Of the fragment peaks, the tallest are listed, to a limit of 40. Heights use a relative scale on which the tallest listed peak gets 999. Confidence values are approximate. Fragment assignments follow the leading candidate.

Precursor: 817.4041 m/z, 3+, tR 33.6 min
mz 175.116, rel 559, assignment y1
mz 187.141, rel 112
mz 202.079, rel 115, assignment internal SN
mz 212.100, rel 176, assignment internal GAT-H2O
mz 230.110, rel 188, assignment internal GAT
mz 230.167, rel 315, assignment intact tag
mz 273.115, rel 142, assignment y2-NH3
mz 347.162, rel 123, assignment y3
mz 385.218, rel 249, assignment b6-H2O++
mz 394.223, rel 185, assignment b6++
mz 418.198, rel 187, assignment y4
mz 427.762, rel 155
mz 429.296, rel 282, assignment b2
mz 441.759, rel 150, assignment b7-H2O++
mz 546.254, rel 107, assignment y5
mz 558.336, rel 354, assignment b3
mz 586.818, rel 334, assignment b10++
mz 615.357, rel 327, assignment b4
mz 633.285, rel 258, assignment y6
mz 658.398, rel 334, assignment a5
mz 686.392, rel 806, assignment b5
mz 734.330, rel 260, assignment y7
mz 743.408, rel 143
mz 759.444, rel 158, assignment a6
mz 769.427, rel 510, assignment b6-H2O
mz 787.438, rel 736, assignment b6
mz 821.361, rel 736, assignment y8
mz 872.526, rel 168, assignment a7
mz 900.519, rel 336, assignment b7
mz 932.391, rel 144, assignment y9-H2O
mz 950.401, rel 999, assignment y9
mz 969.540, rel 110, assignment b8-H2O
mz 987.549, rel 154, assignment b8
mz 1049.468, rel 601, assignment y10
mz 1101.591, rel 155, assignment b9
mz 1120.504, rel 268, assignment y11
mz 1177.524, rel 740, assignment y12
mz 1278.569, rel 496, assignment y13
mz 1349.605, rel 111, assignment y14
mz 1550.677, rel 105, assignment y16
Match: K[+229.1629]AEGATLSNATGAVESTSQAGDR
Est. probability: 0.99
Modified residues: a TMT 6/10/11-plex tag on K1 | Molecular formula: C96[13C]4H169N30[15N]O40 | Calculated mass: 2449.2248 Da | Intensity explained: 97% | Bond coverage: 20 of 22 | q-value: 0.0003 | Taxon: Mus musculus | Observed mass: 2449.190 Da | Order not fixed by the main ion series: K1-A2, G21-D22

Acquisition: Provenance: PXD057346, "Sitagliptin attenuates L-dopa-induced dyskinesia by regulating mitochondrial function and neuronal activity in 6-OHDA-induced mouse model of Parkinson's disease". The sample was obtained from Mus musculus. The sample: run type: fraction series; material: striatum; mixed conditions: vehicle + L-dopa and sitagliptin + L-dopa; fraction: fraction 01. Cleaved with trypsin. Run on Orbitrap Exploris 240, fragmented with HCD.